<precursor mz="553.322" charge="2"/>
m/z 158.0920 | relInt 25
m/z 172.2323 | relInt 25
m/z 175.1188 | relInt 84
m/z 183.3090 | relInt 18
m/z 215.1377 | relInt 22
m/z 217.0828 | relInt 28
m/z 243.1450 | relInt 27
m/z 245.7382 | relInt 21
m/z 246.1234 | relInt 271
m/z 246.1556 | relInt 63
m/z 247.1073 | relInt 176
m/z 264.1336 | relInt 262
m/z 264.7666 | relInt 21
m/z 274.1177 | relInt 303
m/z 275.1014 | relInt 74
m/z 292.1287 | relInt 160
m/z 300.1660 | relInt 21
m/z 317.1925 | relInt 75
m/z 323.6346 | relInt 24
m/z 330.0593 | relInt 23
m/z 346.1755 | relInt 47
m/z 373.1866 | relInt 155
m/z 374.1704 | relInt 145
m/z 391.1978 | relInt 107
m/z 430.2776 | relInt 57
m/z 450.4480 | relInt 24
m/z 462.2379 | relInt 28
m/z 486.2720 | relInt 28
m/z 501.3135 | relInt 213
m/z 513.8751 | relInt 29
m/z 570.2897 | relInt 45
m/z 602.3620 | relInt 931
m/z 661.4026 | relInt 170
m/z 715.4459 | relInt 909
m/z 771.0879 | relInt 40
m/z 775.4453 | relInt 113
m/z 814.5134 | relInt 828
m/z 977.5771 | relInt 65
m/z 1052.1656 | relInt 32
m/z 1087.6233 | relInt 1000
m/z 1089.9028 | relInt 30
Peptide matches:
1) QYVLTALAAR	99%
Modified residues: none
Calculated monoisotopic mass: 1104.6291 Da
Bonds covered: 9 of 9
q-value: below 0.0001
Protein: Spermatogenesis-defective protein 39 homolog (Vipas39, Q8BGQ1)
Residues: 366-375
Protein's organism: Mus musculus
Observed mass: 1104.629 Da
Stretches of unproven order: none
Marked peaks: 175.1188 y(1); 246.1556 y(2); 317.1925 y(3); 430.2776 y(4); 501.3135 y(5); 602.3620 y(6); 715.4459 y(7); 814.5134 y(8); 977.5771 y(9); 292.1287 b(2); 391.1978 b(3); 158.0920 y(1)-NH3; 300.1660 y(3)-NH3; 274.1177 b(2)-H2O; 275.1014 b(2)-NH3; 373.1866 b(3)-H2O; 374.1704 b(3)-NH3; 486.2720 b(4)-H2O; 264.1336 a(2); 215.1377 internal-LT

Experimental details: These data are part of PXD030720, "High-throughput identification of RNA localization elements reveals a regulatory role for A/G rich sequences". Organism: Mus musculus. The study identifies RNA sequence elements in mouse 3′ UTRs that direct transcripts to neurites, using a massively parallel reporter assay in neuronal cell lines. Proteins binding the identified localization elements were found by pull-down with desthiobiotinylated RNA probes from lysates of differentiated CAD or N2a cells, followed by LC-MS/MS. Sample details: material: RNA pull-down eluate from differentiated neuronal cell lysate; extract: desthiobiotinylated RNA affinity purification. Protease used: trypsin. Spectra from Q Exactive HF. Charge deconvolution was applied to those fragments whose charge was readable.